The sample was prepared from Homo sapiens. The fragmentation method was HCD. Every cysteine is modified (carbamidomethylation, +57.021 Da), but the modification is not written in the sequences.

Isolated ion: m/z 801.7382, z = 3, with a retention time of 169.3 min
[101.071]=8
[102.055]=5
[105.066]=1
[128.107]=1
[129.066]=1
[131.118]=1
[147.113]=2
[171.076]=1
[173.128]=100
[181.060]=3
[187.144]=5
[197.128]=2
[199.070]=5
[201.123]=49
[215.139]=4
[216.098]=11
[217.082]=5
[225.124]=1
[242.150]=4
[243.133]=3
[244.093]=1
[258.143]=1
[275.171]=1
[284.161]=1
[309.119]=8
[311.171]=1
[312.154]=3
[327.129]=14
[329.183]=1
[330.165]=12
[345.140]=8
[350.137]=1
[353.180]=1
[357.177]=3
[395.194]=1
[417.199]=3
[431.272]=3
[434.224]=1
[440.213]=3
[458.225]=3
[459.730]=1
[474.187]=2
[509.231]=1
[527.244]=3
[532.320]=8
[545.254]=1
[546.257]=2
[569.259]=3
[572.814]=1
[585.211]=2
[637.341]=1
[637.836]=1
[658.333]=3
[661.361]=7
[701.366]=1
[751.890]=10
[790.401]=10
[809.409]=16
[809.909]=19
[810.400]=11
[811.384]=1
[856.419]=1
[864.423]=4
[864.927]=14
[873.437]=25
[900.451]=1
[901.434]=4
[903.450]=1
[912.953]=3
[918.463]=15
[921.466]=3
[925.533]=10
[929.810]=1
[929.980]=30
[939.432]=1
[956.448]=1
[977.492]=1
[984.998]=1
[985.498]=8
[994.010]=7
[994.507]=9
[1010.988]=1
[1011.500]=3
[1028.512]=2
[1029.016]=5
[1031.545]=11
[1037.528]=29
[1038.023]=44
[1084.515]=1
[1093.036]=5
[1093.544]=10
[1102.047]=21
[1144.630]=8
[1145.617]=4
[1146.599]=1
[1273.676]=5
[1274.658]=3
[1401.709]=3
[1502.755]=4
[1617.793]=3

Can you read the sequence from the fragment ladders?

The neutral mass is 2402.193 Da for the 3+ precursor at m/z 801.7382.

y ladder (C-terminus first), start = water + proton (19.018):
y1 147.113: +128.095 = K
y2 275.171: +128.058 = Q
y3 431.272: +156.101 = R
y4 532.320: +101.048 = T
y5 661.361: +129.041 = E
y6 790.401: +129.040 = E
y7 918.463: +128.062 = Q
y8 1031.545: +113.082 = L/I
y9 1144.630: +113.085 = L/I
y10 1273.676: +129.046 = E
y? 1617.793: +344.117 = a gap (residues unknown)
Delta mass, final y ion to intact peptide (MH+): 785.41 = a gap (residues unknown)

b ladder, starting at 1.007 for a proton, read from the N-terminus:
b2 201.123: +200.116 = a gap consistent with L/I + S, or T + V
b3 330.165: +129.042 = E
b4 417.199: +87.034 = S
b5 545.254: +128.055 = Q
b6 658.333: +113.079 = L/I
b8 901.434: +243.101 = a gap consistent with D + Q, or E + N, or G + W

Given the precursor mass, the b ion at 658.333 and the y ion at 1617.793 break bonds that are 128.08 apart: Q
Given the precursor mass, the b ion at 901.434 and the y ion at 1617.793 break bonds that are 115.02 apart: D
Given the precursor mass, the b ion at 901.434 and the y ion at 1273.676 break bonds that are 229.10 apart: a gap consistent with Q + T

The steps fix {200.116}ESQLQD{229.10}ELLQEETRQK, where a mass stands for residues that they leave open. L is written for L/I.

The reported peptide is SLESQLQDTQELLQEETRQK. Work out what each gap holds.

Gap 200.116 -> SL (200.116)
Gap 229.10 -> TQ (229.106)
Peptide mass: 2402.193 Da (calculated).

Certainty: 99%
Ion assignments:
imm Q 101.071
imm E 102.055
y1 147.113
a2 173.128
int ES-H2O 199.070
b2 201.123
int LE-CO 215.139
int SQ 216.098
int ES 217.082
int LE-H2O 225.124
int QL 242.150
int LE 243.133
int QD 244.093
y2-NH3 258.143
y2 275.171
int SQL-H2O 311.171
b3-H2O 312.154
int ESQ-H2O 327.129
int SQL 329.183
b3 330.165
int ESQ 345.140
int LQD 357.177
b4 417.199
y3 431.272
int LESQ 458.225
y7^2+ 459.730
b5-H2O 527.244
y4 532.320
b5 545.254
y9^2+ 572.814
y10^2+ 637.341
b6 658.333
y5 661.361
y11^2+ 701.366
y12^2+ 751.890
y6 790.401
y13^2+ 809.409
y13^2+ isotope 809.909
y14-H2O^2+ 864.423
y14-NH3^2+ 864.927
y14^2+ 873.437
y7-H2O 900.451
b8 901.434
y7 918.463
y15-NH3^2+ 921.466
y15^2+ 929.980
y16-H2O^2+ 984.998
y16-NH3^2+ 985.498
y16^2+ 994.010
y16^2+ isotope 994.507
y17-H2O^2+ 1028.512
y17-NH3^2+ 1029.016
y8 1031.545
y17^2+ 1037.528
y17^2+ isotope 1038.023
y18-H2O^2+ 1093.036
y18-NH3^2+ 1093.544
y18^2+ 1102.047
y9 1144.630
y10 1273.676
y12 1502.755
y13 1617.793